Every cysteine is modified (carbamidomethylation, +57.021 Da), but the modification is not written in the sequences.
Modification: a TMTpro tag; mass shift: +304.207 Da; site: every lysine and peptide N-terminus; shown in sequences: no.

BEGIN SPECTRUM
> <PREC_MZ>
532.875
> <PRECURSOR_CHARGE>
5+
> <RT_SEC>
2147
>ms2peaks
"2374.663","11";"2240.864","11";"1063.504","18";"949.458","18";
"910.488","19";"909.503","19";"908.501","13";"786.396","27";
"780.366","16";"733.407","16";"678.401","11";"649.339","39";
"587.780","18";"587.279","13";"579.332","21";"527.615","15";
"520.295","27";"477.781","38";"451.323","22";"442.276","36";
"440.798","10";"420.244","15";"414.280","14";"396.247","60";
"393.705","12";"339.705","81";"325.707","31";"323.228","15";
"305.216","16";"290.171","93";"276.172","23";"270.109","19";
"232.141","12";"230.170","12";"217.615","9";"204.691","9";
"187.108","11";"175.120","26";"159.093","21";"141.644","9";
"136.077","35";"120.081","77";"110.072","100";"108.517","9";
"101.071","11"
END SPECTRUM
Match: HHVLYFPGDVQNYHEIMTR
Certainty: 0.99
Mods: only the fixed ones | Molecular formula: C115[13C]7H179N31[15N]2O32S | Intensity explained: 75% | Bonds covered: 13 of 18 | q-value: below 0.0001 | Source protein: Mitochondrial protein C2orf69 homolog (Q9D9H8) | Species: Mus musculus | Order taken from the database: P7-Q11, I16-M17
Peaks accounted for:
175.120 y1 +R
276.172 y2 +T
520.295 y4 +IM
649.339 y5 +E
786.396 y6 +H
393.705 y6++
949.458 y7 +Y
1063.504 y8 +N
780.366 y13++
442.276 b1 +H
579.332 b2 +H
290.171 b2++
678.401 b3 +V
339.705 b3++
396.247 b4++ +L
477.781 b5++ +Y
587.279 y9-H2O++
587.780 y9-NH3++
414.280 a1
270.109 internal PGD
101.071 immonium Q
110.072 immonium H
120.081 immonium F
136.077 immonium Y
305.216 tag ion

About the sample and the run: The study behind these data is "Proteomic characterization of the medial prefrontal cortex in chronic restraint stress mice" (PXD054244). The sample under study is from Mus musculus. The sample: material: medial prefrontal cortex. Enzyme used for proteolysis: trypsin. Source instrument: Orbitrap Fusion Lumos.